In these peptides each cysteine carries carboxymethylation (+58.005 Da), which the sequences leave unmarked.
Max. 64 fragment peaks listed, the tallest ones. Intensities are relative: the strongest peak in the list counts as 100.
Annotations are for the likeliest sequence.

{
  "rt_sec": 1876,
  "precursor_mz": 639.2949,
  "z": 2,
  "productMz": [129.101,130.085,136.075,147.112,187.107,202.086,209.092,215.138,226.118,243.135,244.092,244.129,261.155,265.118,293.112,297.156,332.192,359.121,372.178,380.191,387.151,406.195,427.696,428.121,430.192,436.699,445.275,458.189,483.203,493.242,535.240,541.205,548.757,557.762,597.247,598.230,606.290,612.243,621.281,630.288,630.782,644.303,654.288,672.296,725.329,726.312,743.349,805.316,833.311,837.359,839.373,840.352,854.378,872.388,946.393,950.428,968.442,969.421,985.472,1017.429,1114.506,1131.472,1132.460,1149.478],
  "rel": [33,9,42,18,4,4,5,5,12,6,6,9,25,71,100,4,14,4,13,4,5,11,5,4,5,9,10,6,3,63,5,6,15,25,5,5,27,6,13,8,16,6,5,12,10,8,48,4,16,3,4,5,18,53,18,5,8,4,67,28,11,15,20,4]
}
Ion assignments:
* 129.101 = y1-H2O
* 130.085 = y1-NH3
* 136.075 = Imm-Y
* 147.112 = y1
* 215.138 = internal EI-CO
* 243.135 = internal EI
* 244.129 = y2-NH3
* 261.155 = y2
* 265.118 = a2
* 293.112 = b2
* 332.192 = y3
* 372.178 = y6(2+)
* 380.191 = internal IEH
* 406.195 = b3
* 427.696 = y7-H2O(2+)
* 428.121 = internal EHC
* 436.699 = y7(2+)
* 445.275 = y4
* 483.203 = internal HCLA
* 493.242 = y8(2+)
* 535.240 = b4
* 541.205 = internal IEHC
* 548.757 = y9-H2O(2+)
* 557.762 = y9(2+)
* 606.290 = y5
* 630.288 = precursor-H2O(2+)
* 630.782 = precursor-NH3(2+)
* 644.303 = a5
* 654.288 = b5-H2O
* 672.296 = b5
* 743.349 = y6
* 805.316 = a6
* 833.311 = b6
* 854.378 = y7-H2O
* 872.388 = y7
* 946.393 = b7
* 968.442 = y8-NH3
* 985.472 = y8
* 1017.429 = b8
* 1114.506 = y9
* 1131.472 = b9
ID: YEIEHCLANK
Reliability: 99%
Chemical formula: C55H84N14O19S
Calculated monoisotopic mass: 1276.5758 Da
Error: -0.4 ppm
Intensity explained: 86%
Bond coverage: 9 of 9
Protein match: Alpha-2-macroglobulin (A2M, Q7SIH1)
Residues: 558-567
Taxon: Bos taurus
Stretches of unproven order: none

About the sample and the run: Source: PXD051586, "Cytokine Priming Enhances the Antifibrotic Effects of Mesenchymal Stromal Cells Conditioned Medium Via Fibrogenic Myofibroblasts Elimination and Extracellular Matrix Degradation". This sample is of Homo sapiens origin. Sample details: strain: adipose-derived mesenchymal stromal cells; material: conditioned medium; treatment: none (resting); extract: proteins retained on 3 kDa filter. enzyme=trypsin. Tandem mass spectra were obtained on Orbitrap Fusion.